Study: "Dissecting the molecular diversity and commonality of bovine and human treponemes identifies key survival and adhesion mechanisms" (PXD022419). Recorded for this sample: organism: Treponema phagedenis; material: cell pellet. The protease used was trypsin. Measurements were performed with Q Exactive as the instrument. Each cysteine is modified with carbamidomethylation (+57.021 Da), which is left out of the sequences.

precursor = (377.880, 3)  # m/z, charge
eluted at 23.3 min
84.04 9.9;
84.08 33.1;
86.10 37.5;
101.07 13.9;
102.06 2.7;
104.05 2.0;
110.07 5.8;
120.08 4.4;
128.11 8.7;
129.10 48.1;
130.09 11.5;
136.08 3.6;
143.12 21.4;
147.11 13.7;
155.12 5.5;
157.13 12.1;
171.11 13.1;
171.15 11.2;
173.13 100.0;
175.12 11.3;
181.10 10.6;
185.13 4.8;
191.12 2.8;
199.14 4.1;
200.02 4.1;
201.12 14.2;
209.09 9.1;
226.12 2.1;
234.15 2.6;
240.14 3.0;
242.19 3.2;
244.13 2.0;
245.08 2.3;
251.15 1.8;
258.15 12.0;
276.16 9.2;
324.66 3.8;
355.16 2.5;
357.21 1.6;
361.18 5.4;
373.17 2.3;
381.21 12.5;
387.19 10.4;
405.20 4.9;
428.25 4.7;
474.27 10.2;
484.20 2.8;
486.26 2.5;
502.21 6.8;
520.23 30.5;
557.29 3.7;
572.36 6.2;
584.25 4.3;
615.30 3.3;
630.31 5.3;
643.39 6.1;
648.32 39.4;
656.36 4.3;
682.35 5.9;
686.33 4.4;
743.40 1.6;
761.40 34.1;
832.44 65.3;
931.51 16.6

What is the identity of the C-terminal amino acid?
Lysine (K).

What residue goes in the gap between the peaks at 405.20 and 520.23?
Peak-to-peak difference 115.03; matches aspartate (D), residue mass 115.03.

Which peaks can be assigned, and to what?
- y1, 147.11
- y2, 276.16
- y3, 405.20
- y4, 520.23
- y5, 648.32
- y5++, 324.66
- y6, 761.40
- y6++, 381.21
- y7, 832.44
- y8, 931.51
- b2, 201.12
- y1-H2O, 129.10
- y1-NH3, 130.09
- y2-H2O, 258.15
- y3-H2O, 387.19
- y4-H2O, 502.21
- y5-H2O, 630.31
- y6-H2O, 743.40
- a2, 173.13
- VA-CO internal, 143.12
- AL-CO internal, 157.13
- VA internal, 171.11
- VV-CO internal, 171.15
- AL internal, 185.13
- VV internal, 199.14
- LK internal, 242.19
- KD internal, 244.13
- DE internal, 245.08
- KDE-H2O internal, 355.16
- LKD internal, 357.21
- KDE internal, 373.17
- ALKD internal, 428.25
- LKDE internal, 486.26
- immonium E-H2O, 84.04
- immonium K-NH3, 84.08
- immonium L/I, 86.10
- immonium E, 102.06

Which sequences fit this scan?
TVVALKDEEK 99%

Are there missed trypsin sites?
1 found, after K6.

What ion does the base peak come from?
That's a2 at m/z 173.13, in other words the first 2 residues (TV), charge 1+, minus CO.